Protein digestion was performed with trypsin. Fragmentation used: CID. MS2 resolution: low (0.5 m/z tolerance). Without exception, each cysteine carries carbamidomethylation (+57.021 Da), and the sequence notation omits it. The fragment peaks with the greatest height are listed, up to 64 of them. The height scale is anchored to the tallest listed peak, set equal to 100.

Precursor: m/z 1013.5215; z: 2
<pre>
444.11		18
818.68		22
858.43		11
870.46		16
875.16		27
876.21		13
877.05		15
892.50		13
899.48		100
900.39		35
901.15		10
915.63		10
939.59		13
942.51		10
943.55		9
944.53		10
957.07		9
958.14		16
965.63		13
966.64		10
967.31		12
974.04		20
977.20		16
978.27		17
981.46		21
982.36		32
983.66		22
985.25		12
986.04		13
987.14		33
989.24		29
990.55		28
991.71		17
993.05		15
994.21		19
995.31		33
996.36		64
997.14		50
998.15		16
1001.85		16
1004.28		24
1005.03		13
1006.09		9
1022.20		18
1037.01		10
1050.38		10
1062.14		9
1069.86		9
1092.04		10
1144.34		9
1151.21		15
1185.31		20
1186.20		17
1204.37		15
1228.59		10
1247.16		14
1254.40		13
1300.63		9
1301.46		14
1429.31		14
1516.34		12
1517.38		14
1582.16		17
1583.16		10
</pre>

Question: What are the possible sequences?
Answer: LDPALSEDYFGNFLGLVR
Assignment confidence: 99%

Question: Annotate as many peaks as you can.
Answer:
444.11,y4
875.16,y8
876.21,y8 13C
899.48,y16^2+
1022.20,y9
1151.21,b10
1185.31,y10
1186.20,y10 13C
1300.63,y11
1429.31,y12
1516.34,y13
1517.38,y13 13C

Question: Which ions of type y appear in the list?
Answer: y4, y8, y9, y10, y11, y12, y13 and y16.